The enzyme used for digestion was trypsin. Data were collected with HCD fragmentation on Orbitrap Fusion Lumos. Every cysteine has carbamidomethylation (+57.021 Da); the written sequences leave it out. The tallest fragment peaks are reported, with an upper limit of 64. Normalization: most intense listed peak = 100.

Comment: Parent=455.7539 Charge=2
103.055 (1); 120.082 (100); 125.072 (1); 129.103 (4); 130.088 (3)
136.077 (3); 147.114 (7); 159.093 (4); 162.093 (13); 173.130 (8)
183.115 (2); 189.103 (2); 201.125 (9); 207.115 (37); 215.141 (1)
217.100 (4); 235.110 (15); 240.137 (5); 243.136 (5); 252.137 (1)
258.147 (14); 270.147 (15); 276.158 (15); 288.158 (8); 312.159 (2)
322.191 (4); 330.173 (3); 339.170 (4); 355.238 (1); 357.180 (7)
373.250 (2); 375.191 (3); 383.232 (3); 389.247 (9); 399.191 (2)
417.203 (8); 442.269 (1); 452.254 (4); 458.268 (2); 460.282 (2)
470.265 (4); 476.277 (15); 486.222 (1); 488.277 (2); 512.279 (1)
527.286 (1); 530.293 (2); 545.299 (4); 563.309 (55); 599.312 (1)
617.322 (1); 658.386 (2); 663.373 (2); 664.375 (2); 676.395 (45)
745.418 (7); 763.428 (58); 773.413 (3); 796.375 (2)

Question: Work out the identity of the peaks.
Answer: 147.114 y1 +K, 276.158 y2 +E, 389.247 y3 +L, 476.277 y4 +S, 563.309 y5 +S, 676.395 y6 +I, 763.428 y7 +S, 235.110 b2 +FS, 129.103 y1-18, 130.088 y1-17, 258.147 y2-18, 458.268 y4-18, 545.299 y5-18, 658.386 y6-18, 745.418 y7-18, 217.100 b2-18, 207.115 a2, 173.130 int(SI-28), 183.115 int(SI-18), 201.125 int(SI), 215.141 int(LE-28), 243.136 int(LE), 270.147 int(SIS-18), 288.158 int(SIS), 375.191 int(SISS), 417.203 int(SSLE), 120.082 imm F

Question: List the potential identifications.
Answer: FSISSLEK (confident)

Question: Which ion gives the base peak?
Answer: Identity of m/z 120.082: imm F - the immonium ion of phenylalanine.

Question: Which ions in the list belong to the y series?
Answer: y1, y2, y3, y4, y5, y6 and y7.